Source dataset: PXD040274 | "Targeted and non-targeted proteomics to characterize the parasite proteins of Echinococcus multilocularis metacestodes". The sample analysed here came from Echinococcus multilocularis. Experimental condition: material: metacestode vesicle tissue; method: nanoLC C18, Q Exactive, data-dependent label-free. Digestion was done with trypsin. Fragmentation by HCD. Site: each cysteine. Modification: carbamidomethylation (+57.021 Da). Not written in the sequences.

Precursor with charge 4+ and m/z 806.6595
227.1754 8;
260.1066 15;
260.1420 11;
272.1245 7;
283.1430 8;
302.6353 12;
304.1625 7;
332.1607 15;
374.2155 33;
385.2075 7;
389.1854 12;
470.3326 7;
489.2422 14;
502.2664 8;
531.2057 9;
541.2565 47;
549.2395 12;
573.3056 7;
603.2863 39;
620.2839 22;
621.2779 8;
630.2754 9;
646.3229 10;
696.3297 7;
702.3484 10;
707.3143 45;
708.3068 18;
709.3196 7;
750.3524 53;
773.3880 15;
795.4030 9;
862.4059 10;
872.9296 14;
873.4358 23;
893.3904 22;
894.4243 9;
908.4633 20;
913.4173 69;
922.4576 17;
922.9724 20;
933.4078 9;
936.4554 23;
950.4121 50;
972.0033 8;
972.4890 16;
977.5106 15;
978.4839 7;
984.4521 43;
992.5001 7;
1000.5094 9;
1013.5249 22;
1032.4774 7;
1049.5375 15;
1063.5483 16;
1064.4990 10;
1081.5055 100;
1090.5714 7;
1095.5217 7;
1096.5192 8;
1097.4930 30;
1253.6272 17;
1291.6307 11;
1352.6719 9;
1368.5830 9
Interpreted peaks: 374.2155 is y3 | 489.2422 is y4 | 603.2863 is y5 | 750.3524 is y6 | 913.4173 is y7 | 984.4521 is y8 | 1081.5055 is y9 | 541.2565 is y9++ | 260.1420 is b2 | 389.1854 is b3 | 502.2664 is b4 | 573.3056 is b5 | 702.3484 is b6 | 773.3880 is b7 | 936.4554 is b8 | 1049.5375 is b9 | 872.9296 is b16++ | 922.4576 is b17++ | 972.0033 is b18++ | 1000.5094 is y18-NH3++ | 1352.6719 is y25-H2O++ | 1013.5249 is b19-H2O++ | 1063.5483 is b20-NH3++ | 272.1245 is internal-AEA | 332.1607 is internal-PAY | 385.2075 is internal-IAEA | 873.4358 is b16++ 13C
Peptide call: MKEIAEAYLGTEVTHAVVTVPAYFNDAQR (confidence 0.99)
Error: +2.2 ppm | Matched intensity: 56% | Cleavages seen: 18 of 28 | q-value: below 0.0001 | Precursor neutral mass: 3222.609 Da | Stretches of unproven order: M1-K2, G10-A16, T19-V20, A27-R29